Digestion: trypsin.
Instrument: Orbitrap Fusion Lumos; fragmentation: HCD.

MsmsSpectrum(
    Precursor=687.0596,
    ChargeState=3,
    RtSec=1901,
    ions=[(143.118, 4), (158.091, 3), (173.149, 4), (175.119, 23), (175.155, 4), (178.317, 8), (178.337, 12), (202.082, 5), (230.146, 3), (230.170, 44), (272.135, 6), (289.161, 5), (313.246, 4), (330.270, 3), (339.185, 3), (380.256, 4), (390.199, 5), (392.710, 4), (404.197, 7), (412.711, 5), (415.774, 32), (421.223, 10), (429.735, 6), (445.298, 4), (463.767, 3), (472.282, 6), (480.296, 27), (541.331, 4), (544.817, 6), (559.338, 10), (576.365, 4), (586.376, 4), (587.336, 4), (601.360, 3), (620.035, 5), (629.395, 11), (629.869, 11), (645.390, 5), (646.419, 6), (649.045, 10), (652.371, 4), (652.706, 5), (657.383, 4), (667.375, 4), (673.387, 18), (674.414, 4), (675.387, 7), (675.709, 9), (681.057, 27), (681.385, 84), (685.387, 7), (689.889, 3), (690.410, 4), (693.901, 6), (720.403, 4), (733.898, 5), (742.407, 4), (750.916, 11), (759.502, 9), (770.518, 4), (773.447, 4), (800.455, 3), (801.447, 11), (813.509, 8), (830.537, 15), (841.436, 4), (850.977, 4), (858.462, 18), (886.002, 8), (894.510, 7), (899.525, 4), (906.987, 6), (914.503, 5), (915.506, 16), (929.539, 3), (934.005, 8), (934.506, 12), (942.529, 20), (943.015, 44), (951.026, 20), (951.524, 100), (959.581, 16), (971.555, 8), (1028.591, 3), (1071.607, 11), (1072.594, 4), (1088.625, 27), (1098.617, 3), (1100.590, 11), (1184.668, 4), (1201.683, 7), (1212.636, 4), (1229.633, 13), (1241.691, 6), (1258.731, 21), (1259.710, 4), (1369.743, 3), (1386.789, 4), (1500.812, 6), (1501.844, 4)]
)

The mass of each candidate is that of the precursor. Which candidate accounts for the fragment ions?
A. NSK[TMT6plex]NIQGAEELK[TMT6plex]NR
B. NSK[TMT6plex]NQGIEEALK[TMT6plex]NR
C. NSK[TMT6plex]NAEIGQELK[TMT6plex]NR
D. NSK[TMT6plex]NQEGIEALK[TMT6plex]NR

Choose B, NSK[TMT6plex]NQGIEEALK[TMT6plex]NR.

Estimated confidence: 99%
Fragment ions:
158.09,y1-NH3
175.12,y1
202.08,b2
230.17,cleaved tag
272.14,y2-NH3
289.16,y2
380.26,y4++
392.71,b5-NH3++
415.77,y5++
421.22,b6-NH3++
429.74,b6++
445.30,internal-SK[TMT6plex]
480.30,y6++
541.33,b3-H2O
544.82,y7++
559.34,b3
601.36,y8++
620.04,y12+++
629.40,y3-NH3
629.87,y9++
645.39,a4
646.42,y3
649.05,y13+++
657.38,internal-K[TMT6plex]NQG
673.39,b4
681.06,p-H2O+++
681.39,p-NH3+++
685.39,y10-NH3++
693.90,y10++
742.41,y11-NH3++
750.92,y11++
759.50,y4
773.45,a5
801.45,b5
813.51,y5-NH3
830.54,y5
841.44,b6-NH3
858.46,b6
886.00,b12++
929.54,y12++
959.58,y6
971.56,b7
1071.61,y7-NH3
1072.59,a8
1088.63,y7
1100.59,b8
1229.63,b9
1241.69,y9-NH3
1258.73,y9
1386.79,y10